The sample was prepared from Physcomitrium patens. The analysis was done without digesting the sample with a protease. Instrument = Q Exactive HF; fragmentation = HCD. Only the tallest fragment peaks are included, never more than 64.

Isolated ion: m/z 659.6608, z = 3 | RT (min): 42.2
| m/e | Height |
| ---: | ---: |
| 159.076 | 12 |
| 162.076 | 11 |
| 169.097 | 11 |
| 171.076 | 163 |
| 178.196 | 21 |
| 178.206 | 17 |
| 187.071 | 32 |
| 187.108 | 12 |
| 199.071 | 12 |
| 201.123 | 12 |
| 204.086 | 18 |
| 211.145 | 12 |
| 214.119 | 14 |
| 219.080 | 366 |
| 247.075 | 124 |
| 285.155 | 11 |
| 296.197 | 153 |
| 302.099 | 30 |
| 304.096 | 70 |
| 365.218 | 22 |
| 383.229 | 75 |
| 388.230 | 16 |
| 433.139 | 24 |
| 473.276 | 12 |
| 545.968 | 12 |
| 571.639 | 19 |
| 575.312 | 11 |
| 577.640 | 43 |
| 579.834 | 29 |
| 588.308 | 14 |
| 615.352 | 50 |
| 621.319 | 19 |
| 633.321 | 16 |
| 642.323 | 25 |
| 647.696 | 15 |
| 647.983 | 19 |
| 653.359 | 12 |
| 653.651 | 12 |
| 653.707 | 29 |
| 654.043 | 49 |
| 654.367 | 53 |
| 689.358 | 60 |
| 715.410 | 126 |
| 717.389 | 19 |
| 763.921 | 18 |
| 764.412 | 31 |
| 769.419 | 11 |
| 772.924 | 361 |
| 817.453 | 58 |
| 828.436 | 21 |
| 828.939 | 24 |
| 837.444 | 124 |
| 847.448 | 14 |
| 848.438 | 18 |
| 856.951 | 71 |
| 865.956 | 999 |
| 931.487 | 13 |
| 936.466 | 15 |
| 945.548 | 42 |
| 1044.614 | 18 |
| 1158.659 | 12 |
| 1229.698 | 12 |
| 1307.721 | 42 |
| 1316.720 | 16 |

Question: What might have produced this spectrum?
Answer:
1. DMGEDLSANVKKTAENVR (99%)

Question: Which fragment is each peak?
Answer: 159.076 is internal SA, 187.071 is internal GE, 201.123 is internal LS, 214.119 is internal NV, 219.080 is a2, 247.075 is b2, 285.155 is internal ANV, 302.099 is internal GED, 304.096 is b3, 388.230 is y3, 433.139 is b4, 473.276 is y8²⁺, 577.640 is y16³⁺, 579.834 is y10²⁺, 588.308 is y5, 615.352 is y11²⁺, 621.319 is y17³⁺, 689.358 is y6, 715.410 is y13²⁺, 763.921 is y14-H2O²⁺, 764.412 is y14-NH3²⁺, 772.924 is y14²⁺, 817.453 is y7, 828.436 is y15-H2O²⁺, 828.939 is y15-NH3²⁺, 837.444 is y15²⁺, 856.951 is y16-H2O²⁺, 865.956 is y16²⁺, 945.548 is y8, 1044.614 is y9, 1158.659 is y10, 1229.698 is y11, 1316.720 is y12